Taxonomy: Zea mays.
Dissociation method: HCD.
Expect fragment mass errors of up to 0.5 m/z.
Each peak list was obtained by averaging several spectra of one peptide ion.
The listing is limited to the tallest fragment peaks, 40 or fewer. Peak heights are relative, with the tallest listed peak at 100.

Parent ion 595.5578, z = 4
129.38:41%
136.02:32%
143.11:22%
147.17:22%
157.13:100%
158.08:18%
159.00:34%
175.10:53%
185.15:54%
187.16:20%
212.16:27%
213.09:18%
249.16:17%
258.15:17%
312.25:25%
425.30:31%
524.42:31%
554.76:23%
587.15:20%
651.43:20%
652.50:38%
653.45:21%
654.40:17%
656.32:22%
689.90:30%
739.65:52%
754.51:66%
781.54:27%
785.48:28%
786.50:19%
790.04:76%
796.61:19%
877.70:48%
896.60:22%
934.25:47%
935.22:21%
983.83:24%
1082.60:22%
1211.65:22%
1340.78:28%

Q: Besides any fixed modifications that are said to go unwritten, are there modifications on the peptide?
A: Modifications to report: none.

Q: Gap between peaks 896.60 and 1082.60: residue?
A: Gap of 186.00 observed, consistent with residue mass 186.08 for tryptophan (W).

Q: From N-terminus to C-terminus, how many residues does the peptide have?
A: Number of residues: 20.

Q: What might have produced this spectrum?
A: ALASAVLYLHEEWDEQVIHR
Reliability: firm, 99%
Other candidates: n/a

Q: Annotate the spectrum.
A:
- 136.02: Y immonium
- 157.13: y1-H2O or a2
- 159.00: W immonium
- 175.10: y1
- 185.15: b2
- 312.25: y2
- 425.30: y3
- 524.42: y4
- 652.50: y5
- 653.45: y5 isotope
- 656.32: y15 3+
- 739.65: y11 2+
- 781.54: y6
- 877.70: y13 2+
- 896.60: y7
- 934.25: y14 2+
- 983.83: y15 2+
- 1082.60: y8
- 1211.65: y9
- 1340.78: y10

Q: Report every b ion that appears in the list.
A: b2.

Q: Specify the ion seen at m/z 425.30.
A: m/z 425.30 represents y3, namely the last 3 residues (IHR), charge 1+.